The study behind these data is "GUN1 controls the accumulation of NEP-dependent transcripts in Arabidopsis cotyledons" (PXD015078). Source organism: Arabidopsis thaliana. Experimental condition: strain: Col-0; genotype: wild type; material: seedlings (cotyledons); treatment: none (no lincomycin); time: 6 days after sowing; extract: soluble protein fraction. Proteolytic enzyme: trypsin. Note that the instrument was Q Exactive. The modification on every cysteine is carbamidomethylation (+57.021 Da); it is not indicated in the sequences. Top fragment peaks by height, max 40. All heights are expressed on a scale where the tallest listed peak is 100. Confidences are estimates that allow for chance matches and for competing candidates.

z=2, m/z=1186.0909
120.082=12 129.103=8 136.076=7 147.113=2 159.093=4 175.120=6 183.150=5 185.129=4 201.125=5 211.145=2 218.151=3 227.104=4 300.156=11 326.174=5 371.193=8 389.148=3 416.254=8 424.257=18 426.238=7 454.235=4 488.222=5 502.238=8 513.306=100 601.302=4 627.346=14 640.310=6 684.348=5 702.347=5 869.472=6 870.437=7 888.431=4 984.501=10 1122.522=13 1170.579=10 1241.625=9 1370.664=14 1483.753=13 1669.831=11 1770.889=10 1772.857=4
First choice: LADAMVTWIEAWDELNPPTKA (99%)
Molecular formula: C108H163N25O33S; Monoisotopic mass: 2370.1566 Da; Mass error: +4.5 ppm; Bonds covered: 16 of 20; Source protein: UDP-arabinopyranose mutase 1 (RGP1, Q9SRT9); Organism: Arabidopsis thaliana; Order not fixed by the main ion series: L1-A2, E14-L15, P18-T19, K20-A21
Peak identities: 159.093 -> immonium W, 185.129 -> b2, 201.125 -> y2-NH3, 218.151 -> y2, 300.156 -> b3, 371.193 -> b4, 389.148 -> int(ADAM), 416.254 -> y4, 424.257 -> int(PPTK), 502.238 -> b5, 513.306 -> y5, 601.302 -> b6, 627.346 -> y6, 684.348 -> b7-H2O, 702.347 -> b7, 869.472 -> y8, 888.431 -> b8, 984.501 -> y9, 1170.579 -> y10, 1241.625 -> y11, 1370.664 -> y12, 1483.753 -> y13, 1669.831 -> y14, 1770.889 -> y15